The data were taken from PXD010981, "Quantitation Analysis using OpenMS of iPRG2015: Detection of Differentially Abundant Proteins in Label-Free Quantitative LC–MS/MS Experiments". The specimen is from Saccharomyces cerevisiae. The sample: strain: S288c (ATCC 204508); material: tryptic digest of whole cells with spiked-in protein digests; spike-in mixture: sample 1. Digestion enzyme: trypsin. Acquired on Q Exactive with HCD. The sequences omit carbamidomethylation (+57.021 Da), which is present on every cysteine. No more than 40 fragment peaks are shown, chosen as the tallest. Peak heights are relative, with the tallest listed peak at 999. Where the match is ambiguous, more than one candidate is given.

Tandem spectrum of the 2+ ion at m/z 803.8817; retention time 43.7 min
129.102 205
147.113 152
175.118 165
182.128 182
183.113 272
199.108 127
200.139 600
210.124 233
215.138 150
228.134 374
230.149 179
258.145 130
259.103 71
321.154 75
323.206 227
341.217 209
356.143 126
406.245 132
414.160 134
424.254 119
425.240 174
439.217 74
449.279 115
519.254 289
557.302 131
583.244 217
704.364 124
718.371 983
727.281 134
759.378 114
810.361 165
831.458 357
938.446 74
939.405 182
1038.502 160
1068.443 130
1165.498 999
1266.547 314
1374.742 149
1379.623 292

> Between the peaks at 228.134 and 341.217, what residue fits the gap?
A difference of 113.083 is observed; it matches leucine or isoleucine (L/I), residue mass 113.084.

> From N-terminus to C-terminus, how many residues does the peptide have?
13 residues.

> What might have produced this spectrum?
QVLTPEENQEYEK
Match probability: 99%

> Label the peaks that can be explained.
* 1165.498 = y9
* 200.139 = a2
* 228.134 = b2
* 1266.547 = y10
* 1379.623 = y11
* 210.124 = b2-H2O
* 323.206 = b3-H2O
* 341.217 = b3
* 129.102 = y1-H2O
* 939.405 = y7
* 425.240 = b4-NH3
* 810.361 = y6
* 147.113 = y1
* 215.138 = internal LT
* 258.145 = y2-H2O
* 1068.443 = y8
* 199.108 = internal TP
* 356.143 = internal PEE
* 424.254 = b4-H2O
* 439.217 = y3

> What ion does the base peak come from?
For m/z 1165.498, the assignment is y9: the last 9 residues (PEENQEYEK), charge 1+.

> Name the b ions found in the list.
b2 and b3.